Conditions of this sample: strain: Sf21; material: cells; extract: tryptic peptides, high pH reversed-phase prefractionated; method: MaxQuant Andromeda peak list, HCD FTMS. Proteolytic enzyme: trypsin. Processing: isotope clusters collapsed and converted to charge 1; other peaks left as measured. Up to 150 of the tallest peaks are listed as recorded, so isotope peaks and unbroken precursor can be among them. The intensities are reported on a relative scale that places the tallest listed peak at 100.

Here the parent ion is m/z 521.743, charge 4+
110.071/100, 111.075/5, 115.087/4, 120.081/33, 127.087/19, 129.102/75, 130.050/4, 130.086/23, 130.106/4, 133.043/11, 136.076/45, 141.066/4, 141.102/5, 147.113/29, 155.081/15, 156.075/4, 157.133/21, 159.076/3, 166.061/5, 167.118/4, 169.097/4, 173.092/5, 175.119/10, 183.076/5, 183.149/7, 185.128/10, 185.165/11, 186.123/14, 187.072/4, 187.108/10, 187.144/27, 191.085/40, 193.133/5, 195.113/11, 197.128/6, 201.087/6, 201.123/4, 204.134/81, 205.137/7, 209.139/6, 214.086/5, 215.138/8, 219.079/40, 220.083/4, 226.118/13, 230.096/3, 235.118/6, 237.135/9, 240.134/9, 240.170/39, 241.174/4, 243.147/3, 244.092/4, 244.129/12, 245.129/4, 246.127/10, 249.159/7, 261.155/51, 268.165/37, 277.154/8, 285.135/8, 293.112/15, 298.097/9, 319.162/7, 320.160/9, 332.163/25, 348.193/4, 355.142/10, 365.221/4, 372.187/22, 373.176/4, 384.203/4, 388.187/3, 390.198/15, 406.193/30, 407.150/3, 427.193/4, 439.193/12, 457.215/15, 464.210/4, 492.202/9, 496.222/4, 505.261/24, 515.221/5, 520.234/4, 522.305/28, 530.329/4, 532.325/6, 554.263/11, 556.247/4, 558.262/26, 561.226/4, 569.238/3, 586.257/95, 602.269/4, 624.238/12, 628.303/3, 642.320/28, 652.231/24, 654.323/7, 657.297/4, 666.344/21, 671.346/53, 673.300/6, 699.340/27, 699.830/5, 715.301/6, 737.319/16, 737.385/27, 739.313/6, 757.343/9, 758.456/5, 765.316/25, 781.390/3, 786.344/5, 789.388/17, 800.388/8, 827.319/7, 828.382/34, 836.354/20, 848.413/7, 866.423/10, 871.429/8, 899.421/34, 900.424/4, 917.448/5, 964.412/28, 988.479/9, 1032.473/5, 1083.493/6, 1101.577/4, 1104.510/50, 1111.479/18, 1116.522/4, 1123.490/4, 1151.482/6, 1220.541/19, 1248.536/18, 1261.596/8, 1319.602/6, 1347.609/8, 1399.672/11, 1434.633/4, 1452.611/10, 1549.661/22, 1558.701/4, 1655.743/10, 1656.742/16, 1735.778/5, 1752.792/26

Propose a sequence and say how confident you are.
#1 M(+15.99)ALPPC(+57.02)HC(+57.02)LAQFHVSDGK - confident

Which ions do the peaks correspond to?
| m/z | ion |
|---|---|
| 147.113 | y1 |
| 204.134 | y2 |
| 319.162 | y3 |
| 406.193 | y4 |
| 505.261 | y5 |
| 642.320 | y6 |
| 789.388 | y7 |
| 917.448 | y8 |
| 988.479 | y9 |
| 1101.577 | y10 |
| 1261.596 | y11 |
| 699.830 | y12^2 |
| 1558.701 | y13 |
| 1655.743 | y14 |
| 828.382 | y14^2 |
| 1752.792 | y15 |
| 219.079 | b2 |
| 332.163 | b3 |
| 492.202 | b8^2 |
| 129.102 | y1-18 |
| 130.086 | y1-17 |
| 186.123 | y2-18 |
| 187.108 | y2-17 |
| 388.187 | y4-18 |
| 244.129 | y5-18^2 |
| 1735.778 | y15-17 |
| 155.081 | b2-64 |
| 268.165 | b3-64 |
| 365.221 | b4-64 |
| 1032.473 | b9-64 |
| 191.085 | a2 |
| 355.142 | int(PPC(+57.02)) |
| 384.203 | int(FHV) |
| 439.193 | int(HVSD) |
| 652.231 | int(PPC(+57.02)HC(+57.02)) |
| 765.316 | int(PPC(+57.02)HC(+57.02)L) |
| 110.071 | Imm-H |
| 120.081 | Imm-F |
| 133.043 | Imm-C(cam) |
| 111.075 | Imm-H+i |
| 130.106 | y1-18+i |
| 205.137 | y2+i |
| 220.083 | b2+i |
| 1656.742 | y14+i |

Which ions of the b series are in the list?
b2, b3 and b8.

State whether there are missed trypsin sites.
Missed cleavages: none.

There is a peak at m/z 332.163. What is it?
m/z: 332.163 | Ion: b3 | Description: the first 3 residues (MAL), charge 1+

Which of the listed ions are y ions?
y1, y2, y3, y4, y5, y6, y7, y8, y9, y10, y11, y12, y13, y14 and y15.